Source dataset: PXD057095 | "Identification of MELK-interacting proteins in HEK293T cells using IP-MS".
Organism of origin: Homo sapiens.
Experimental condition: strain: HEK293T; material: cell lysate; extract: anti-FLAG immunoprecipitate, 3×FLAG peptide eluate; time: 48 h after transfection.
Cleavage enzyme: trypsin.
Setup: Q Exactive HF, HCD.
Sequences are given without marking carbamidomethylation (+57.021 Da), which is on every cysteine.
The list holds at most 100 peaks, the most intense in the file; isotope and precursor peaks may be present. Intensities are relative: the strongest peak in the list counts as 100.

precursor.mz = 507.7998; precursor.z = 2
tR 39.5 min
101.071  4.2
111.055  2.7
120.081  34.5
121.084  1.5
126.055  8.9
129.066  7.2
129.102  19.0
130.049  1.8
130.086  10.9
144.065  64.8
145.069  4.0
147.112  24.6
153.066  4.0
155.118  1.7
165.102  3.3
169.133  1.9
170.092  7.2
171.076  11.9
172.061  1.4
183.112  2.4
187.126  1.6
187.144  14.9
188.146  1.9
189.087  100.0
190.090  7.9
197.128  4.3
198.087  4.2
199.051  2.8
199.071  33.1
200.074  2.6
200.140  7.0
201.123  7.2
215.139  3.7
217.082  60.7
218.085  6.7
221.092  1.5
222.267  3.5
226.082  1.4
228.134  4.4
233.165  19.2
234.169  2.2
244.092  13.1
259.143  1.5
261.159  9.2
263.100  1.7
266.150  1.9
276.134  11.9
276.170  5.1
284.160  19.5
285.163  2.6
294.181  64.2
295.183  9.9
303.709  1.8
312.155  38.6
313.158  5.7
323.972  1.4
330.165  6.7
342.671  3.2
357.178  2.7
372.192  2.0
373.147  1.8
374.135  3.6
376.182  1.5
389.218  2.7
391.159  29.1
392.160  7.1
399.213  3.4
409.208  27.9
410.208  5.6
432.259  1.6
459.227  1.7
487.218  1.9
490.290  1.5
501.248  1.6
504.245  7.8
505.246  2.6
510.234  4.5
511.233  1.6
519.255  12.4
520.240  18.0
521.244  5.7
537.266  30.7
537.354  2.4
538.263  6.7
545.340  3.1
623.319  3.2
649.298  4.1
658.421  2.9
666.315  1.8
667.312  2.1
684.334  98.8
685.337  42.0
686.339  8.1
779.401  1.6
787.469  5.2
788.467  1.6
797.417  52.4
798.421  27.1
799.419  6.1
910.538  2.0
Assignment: QVEILREK
Assignment confidence: 90%
Other candidates: n/a
Modifications: none; Molecular formula: C44H79N13O14; Error: -1.9 ppm; Intensity explained: 8%; Backbone bonds with an ion: 5 of 7; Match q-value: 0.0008; Source protein: Unconventional myosin-Ia (MYO1A, Q9UBC5); Protein positions: 840-847; Precursor neutral mass: 1013.585 Da; Order not shown by the fragments: Q1-V2, R6-E7
Ion assignments:
| m/z | ion |
|---|---|
| 101.071 | a1 |
| 129.102 | y1-18 |
| 130.086 | y1-17 |
| 147.112 | y1 |
| 200.140 | a2 |
| 228.134 | b2 |
| 357.178 | b3 |
| 432.259 | y3 |
| 545.340 | y4 |
| 658.421 | y5 |
| 787.469 | y6 |
| 788.467 | y6 13C |